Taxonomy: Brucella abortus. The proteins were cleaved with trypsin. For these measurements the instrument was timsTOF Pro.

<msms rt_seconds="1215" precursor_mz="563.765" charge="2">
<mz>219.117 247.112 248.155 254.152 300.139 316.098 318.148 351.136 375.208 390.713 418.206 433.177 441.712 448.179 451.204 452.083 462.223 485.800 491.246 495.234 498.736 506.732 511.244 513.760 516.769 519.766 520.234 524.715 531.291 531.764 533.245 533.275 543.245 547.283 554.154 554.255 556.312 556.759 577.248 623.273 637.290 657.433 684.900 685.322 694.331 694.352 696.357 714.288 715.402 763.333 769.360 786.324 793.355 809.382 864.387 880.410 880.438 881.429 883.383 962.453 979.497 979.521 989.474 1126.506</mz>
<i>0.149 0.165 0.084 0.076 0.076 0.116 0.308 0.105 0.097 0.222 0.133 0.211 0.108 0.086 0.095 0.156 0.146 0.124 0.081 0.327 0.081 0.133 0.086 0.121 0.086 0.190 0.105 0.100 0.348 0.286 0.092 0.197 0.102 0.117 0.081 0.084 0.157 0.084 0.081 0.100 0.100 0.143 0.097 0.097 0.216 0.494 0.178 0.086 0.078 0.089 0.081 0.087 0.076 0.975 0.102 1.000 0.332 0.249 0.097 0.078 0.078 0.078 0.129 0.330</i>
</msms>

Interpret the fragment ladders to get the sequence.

Precursor (2+) at m/z 563.765: neutral mass 1125.515 Da.

y series, C-terminal residue first, counted from water plus a proton (19.018):
y? 418.206: +399.188 = unidentified residues
y? 531.291: +113.085 = L/I
y? 694.352: +163.061 = Y
y? 809.382: +115.030 = D
y? 880.410: +71.028 = A
y? 979.497: +99.087 = V
Delta (MH+ - last y): 147.03 = M(+15.99)

Reading the b ions from the N-terminus, with a proton (1.007) as the start:
b2 247.112: +246.105 = a gap (could be M(+15.99) + V, in either order)
b3 318.148: +71.036 = A
b4 433.177: +115.029 = D

From these steps alone: M[Oxidation]VADYL<gap 399.188>. Each L may be isoleucine.

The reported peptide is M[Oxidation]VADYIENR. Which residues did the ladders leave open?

399.188: ENR, 399.187 by calculation
The whole peptide comes to 1125.512 Da, against 1125.515 measured.

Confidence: confident
Fragment matches:
418.206	y3+
531.291	y4+
694.352	y5+
809.382	y6+
880.410	y7+
979.497	y8+
247.112	b2+
318.148	b3+
433.177	b4+
962.453	y8-NH3+
254.152	b3-CH4SO+
300.139	b3-H2O+
219.117	a2+
531.764	p-CH4SO++